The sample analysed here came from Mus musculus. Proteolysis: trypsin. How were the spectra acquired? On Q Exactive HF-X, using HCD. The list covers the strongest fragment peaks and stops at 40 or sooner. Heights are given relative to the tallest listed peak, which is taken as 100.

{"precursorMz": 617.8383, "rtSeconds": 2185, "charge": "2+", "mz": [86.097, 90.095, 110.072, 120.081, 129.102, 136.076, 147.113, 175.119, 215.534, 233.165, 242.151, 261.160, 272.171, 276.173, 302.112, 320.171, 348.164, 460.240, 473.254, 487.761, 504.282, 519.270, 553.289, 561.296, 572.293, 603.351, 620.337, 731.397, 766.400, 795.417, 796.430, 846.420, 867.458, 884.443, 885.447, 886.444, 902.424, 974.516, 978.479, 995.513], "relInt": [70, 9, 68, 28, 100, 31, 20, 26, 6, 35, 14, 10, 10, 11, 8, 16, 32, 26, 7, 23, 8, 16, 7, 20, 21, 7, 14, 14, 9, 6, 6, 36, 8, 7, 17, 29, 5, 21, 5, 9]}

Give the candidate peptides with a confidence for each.
IFKDLGTPSEK
Probability correct: 99%

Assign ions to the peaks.
| m/z | ion |
|---|---|
| 129.102 | y1-H2O |
| 86.097 | immonium L/I |
| 846.420 | y8 |
| 233.165 | a2 |
| 120.081 | immonium F |
| 460.240 | y4 |
| 487.761 | y9^2 |
| 974.516 | y9 |
| 147.113 | y1 |
| 731.397 | y7 |
| 261.160 | b2 |
| 504.282 | b4 |

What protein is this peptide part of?
Cyclin-dependent kinase 11B (Cdk11b, P24788), residues 639 to 649.

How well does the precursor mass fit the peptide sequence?
With a calculated m/z of 617.8375, the error comes to +1.2 ppm.